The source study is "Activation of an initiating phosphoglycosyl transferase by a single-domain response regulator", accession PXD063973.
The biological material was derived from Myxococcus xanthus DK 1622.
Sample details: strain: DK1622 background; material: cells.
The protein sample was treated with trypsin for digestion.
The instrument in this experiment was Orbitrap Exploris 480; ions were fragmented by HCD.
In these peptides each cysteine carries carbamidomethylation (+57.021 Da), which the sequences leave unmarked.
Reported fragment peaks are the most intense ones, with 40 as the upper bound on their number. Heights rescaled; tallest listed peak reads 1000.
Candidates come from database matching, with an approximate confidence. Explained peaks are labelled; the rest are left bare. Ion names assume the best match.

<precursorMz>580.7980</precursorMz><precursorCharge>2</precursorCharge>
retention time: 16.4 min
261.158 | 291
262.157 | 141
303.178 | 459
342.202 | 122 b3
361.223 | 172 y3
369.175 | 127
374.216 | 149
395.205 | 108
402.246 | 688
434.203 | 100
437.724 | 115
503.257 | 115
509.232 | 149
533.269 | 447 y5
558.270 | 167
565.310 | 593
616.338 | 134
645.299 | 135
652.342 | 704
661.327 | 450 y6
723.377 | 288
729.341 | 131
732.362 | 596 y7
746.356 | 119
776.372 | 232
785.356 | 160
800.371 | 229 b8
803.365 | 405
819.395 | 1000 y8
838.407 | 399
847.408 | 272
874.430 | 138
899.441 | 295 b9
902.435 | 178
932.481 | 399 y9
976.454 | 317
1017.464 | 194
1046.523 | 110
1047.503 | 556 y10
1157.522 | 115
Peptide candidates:
  IDLSAQGDVSR | confident
Explained intensity: 37%
Likely interfering peptide: VSAHYSTGVDASYVAGR [z=3] - 303.178: y3, 395.205: b4, 402.246: y4, 558.270: b5, 565.310: y5, 645.299: b6, 652.342: y6, 723.377: y7, 803.365: b8, 838.407: y8, 902.435: b9, 1017.464: b10